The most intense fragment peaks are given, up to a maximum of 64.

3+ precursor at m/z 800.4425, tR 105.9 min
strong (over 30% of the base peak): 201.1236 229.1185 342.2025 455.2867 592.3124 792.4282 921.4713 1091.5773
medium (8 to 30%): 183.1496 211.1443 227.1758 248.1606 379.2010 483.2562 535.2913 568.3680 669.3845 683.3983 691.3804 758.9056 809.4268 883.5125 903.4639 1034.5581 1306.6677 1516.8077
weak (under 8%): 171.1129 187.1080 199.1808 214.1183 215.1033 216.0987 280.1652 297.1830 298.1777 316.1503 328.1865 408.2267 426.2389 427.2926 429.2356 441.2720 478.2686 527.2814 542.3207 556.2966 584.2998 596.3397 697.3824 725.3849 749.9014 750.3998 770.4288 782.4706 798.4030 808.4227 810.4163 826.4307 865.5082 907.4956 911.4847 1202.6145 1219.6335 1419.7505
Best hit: DLLLLDVTPLSQGIETVGGVMTK (0.99)
Mods: none | Elemental formula: C106H183N25O35S | Error: +1.1 ppm | Bonds covered: 20 of 22 | Observed mass: 2398.306 Da | Order not shown by the fragments: D1-L2, T22-K23
Identified fragments:
- 342.2025: b3
- 229.1185: b2
- 592.3124: y6
- 921.4713: y9
- 455.2867: b4
- 201.1236: a2
- 1091.5773: y11
- 792.4282: y8
- 758.9056: y15²⁺
- 379.2010: y3
- 691.3804: y7
- 1516.8077: y15
- 1306.6677: y13
- 248.1606: y2
- 535.2913: y5
- 568.3680: b5
- 183.1496: internal-PL-CO
- 883.5125: b8
- 227.1758: internal-LL
- 1034.5581: y10
- 211.1443: internal-PL
- 809.4268: y16²⁺
- 483.2562: internal-PLSQG
- 683.3983: b6
- 903.4639: y9-H2O
- 199.1808: internal-LL-CO
- 298.1777: internal-VTP
- 596.3397: internal-PLSQGI
- 750.3998: y15-NH3²⁺
- 429.2356: internal-LDVT
- 782.4706: b7
- 1219.6335: y12
- 749.9014: y15-H2O²⁺
- 1202.6145: y12-NH3
- 316.1503: internal-DVT
- 216.0987: internal-SQ
- 328.1865: internal-LDV
- 478.2686: y4
- 427.2926: a4
- 280.1652: internal-VTP-H2O
- 171.1129: internal-GI
- 187.1080: internal-DV-CO
- 215.1033: internal-DV
- 441.2720: internal-LLDV
- 865.5082: b8-H2O
- 214.1183: internal-VGG
- 1419.7505: y14

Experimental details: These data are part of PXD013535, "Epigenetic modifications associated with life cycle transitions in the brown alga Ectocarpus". Sample origin: Ectocarpus siliculosus. Sample conditions: strain: Ec32; material: histones from isolated nuclei; extract: acid-extracted histones, SDS-PAGE gel band, protease digest. Proteins were subjected to digestion with trypsin. Acquisition: HCD on Q Exactive HF-X.